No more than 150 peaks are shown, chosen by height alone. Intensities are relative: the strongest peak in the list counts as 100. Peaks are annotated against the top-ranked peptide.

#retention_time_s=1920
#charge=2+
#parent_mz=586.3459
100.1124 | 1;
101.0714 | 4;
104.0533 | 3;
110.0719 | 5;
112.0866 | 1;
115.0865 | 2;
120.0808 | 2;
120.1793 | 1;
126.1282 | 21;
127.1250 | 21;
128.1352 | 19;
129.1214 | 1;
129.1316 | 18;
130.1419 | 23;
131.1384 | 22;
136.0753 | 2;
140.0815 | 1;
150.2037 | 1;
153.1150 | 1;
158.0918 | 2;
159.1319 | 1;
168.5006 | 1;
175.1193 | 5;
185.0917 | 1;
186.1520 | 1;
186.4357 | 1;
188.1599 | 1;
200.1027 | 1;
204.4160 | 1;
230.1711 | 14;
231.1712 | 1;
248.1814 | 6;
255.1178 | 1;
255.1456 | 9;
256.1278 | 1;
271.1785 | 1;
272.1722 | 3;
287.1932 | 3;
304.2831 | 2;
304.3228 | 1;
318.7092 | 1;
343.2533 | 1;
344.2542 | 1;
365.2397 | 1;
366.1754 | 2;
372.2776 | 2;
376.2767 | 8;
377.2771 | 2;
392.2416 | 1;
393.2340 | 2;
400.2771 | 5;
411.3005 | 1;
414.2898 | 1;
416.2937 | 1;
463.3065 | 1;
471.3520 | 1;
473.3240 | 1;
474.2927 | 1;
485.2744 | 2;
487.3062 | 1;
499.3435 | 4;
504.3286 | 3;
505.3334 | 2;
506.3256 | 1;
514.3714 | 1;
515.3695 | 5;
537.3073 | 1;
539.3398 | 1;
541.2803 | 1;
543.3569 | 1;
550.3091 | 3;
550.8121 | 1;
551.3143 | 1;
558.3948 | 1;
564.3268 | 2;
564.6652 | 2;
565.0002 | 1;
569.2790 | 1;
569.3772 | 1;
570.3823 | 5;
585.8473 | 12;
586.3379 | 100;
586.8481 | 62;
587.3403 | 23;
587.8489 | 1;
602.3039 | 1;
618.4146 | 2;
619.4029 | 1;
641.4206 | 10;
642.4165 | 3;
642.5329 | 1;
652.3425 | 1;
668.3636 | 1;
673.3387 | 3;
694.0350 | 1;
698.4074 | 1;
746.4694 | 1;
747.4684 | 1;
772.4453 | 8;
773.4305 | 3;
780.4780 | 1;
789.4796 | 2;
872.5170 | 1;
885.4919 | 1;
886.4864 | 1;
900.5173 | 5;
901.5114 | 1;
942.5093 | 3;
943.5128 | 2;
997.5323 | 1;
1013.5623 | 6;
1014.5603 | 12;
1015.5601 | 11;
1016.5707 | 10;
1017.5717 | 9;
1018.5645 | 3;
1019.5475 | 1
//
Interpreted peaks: [(175.1193, "y1"), (272.1722, "y2"), (602.3039, "y5"), (673.3387, "y6"), (885.4919, "y8"), (287.1932, "b1"), (400.2771, "b2"), (499.3435, "b3"), (570.3823, "b4"), (641.4206, "b5"), (900.5173, "b7"), (158.0918, "y1-NH3"), (255.1456, "y2-NH3"), (372.2776, "a2"), (471.3520, "a3"), (101.0714, "imm(Q)"), (104.0533, "imm(M)"), (112.0866, "imm(R-NH3)"), (230.1711, "cleaved tag"), (126.1282, "reporter ion"), (127.1250, "reporter ion"), (128.1352, "reporter ion"), (129.1316, "reporter ion"), (130.1419, "reporter ion"), (131.1384, "reporter ion")]
Rank 1: [TMT6plex]-GLVAAMQPR (prob. 99%)
PTMs: a TMT 6/10/11-plex tag on the N-terminus | Monoisotopic mass: 1170.6746 Da | Mass error: +2.3 ppm | Intensity explained: 36% | Cleavages seen: 7 of 8 | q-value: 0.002 | Measured neutral mass: 1170.677 Da | Specificity: one end was not made by the enzyme | Residues the ladder does not order: M6-Q7

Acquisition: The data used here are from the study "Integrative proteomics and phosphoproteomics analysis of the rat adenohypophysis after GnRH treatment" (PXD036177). Material from Rattus norvegicus was analysed. Sample conditions: material: adenohypophysis; multiplexed conditions: negative control and GnRH (gonadorelin) treated. Digestion of the proteins employed trypsin. MS instrument: Q Exactive HF | fragmentation: HCD.